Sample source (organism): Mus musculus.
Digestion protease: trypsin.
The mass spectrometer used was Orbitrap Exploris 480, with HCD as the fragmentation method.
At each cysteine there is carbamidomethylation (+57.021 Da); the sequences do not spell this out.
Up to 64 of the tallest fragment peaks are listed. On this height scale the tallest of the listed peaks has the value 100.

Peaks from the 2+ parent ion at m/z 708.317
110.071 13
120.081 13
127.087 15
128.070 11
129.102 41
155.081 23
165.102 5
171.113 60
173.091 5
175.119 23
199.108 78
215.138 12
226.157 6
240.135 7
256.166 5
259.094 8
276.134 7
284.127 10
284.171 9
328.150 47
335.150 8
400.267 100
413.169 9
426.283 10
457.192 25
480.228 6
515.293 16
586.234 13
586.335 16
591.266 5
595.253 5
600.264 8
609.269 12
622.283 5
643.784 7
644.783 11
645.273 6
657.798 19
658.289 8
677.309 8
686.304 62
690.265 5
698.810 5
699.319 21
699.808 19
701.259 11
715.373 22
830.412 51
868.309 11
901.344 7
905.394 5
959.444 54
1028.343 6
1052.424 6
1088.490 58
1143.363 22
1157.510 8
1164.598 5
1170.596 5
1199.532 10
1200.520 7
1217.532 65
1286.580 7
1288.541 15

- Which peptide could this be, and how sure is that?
  [Delta:H(2)C(2)]-TAEEEDEADPKR 0.85; alternatively none of these 0.15

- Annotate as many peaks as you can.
  400.267	y3
199.108	b2
1217.532	y10
171.113	a2
1088.490	y9
959.444	y8
830.412	y7
328.150	b3
457.192	b4
175.119	y1
715.373	y6
699.319	precursor-H2O 2+
699.808	precursor-NH3 2+
586.335	y5
515.293	y4
586.234	b5
609.269	y10 2+
701.259	b6
128.070	b1
644.783	y11 2+
1199.532	y10-H2O
284.127	int ADP
413.169	int EADP
600.264	y10-H2O 2+
259.094	int EE
901.344	b8
226.157	int PK
480.228	y8 2+

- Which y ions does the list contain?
  y1, y3, y4, y5, y6, y7, y8, y9, y10 and y11.

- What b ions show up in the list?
  b1, b2, b3, b4, b5, b6 and b8.

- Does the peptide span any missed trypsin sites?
  The enzyme failed to cut after K11, giving a count of 1.